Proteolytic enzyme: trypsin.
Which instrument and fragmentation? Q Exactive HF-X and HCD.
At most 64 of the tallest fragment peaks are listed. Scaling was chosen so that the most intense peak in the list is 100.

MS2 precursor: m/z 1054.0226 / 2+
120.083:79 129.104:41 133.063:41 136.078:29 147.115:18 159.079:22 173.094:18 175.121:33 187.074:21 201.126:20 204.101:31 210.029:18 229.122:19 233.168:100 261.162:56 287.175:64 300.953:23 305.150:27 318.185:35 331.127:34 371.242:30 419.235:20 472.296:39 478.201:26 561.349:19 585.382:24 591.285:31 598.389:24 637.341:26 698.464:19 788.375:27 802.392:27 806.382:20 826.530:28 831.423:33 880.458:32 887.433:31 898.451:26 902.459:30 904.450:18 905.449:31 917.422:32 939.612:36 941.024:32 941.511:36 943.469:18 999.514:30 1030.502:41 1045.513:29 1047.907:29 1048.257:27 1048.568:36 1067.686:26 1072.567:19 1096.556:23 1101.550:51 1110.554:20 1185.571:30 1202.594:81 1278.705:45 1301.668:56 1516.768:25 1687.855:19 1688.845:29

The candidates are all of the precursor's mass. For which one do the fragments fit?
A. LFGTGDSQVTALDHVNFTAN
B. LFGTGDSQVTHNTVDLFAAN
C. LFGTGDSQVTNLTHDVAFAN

A.

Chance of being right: 0.99
Fragment assignments:
mz,ion
233.168,a(2)
1202.594,y(11)
120.083,F immonium
261.162,b(2)
1301.668,y(12)
1101.550,y(10)
1030.502,y(9)
133.063,y(1)
318.185,b(3)
331.127,int DSQ
917.422,y(8)
204.101,y(2)
905.449,b(9)
591.285,b(6)
887.433,b(9)-H2O
1185.571,y(11)-NH3
1045.513,parent-NH3 2+
802.392,y(7)
788.375,b(8)-H2O
305.150,y(3)
1516.768,y(14)
159.079,int GT
187.074,y(2)-NH3
201.126,int VT
419.235,b(4)
806.382,b(8)
229.122,int LD
173.094,int TA
943.469,b(18)-H2O 2+